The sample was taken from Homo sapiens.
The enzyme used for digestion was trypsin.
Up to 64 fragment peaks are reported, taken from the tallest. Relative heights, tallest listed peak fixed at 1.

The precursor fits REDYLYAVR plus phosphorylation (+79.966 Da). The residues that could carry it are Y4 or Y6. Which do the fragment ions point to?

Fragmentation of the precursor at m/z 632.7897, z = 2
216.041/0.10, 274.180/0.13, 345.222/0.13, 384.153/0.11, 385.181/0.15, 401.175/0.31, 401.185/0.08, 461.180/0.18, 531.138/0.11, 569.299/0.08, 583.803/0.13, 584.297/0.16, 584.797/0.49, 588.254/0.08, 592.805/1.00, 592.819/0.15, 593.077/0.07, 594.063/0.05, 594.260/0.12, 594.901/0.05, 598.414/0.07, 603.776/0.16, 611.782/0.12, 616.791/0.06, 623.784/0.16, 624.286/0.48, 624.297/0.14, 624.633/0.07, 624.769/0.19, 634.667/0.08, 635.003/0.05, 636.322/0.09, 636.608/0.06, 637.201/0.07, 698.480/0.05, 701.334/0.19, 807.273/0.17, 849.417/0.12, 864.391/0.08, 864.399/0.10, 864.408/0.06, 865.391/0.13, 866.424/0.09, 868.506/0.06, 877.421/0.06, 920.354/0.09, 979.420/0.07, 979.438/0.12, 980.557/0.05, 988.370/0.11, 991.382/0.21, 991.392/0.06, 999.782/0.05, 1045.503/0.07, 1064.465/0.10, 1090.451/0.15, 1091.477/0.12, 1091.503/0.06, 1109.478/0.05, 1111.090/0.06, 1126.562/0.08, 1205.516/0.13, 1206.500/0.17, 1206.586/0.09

y4 at 588.254 and y5 at 701.334 can be matched with the modification on Y6, but not with it on Y4. REDYLY[Phospho]AVR, with Y6 as the site.

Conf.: 98%
Matched peaks:
| m/z | ion |
|---|---|
| 216.041 | imm. Y(ph) |
| 345.222 | y3 |
| 384.153 | b3-NH3 |
| 401.175 | b3 |
| 583.803 | precursor-H3PO4^2 |
| 588.254 | y4 |
| 623.784 | precursor-H2O^2 |
| 701.334 | y5 |
| 864.399 | y6 |
| 920.354 | b6 |
| 979.420 | y7 |
| 991.392 | b7 |
| 1090.451 | b8 |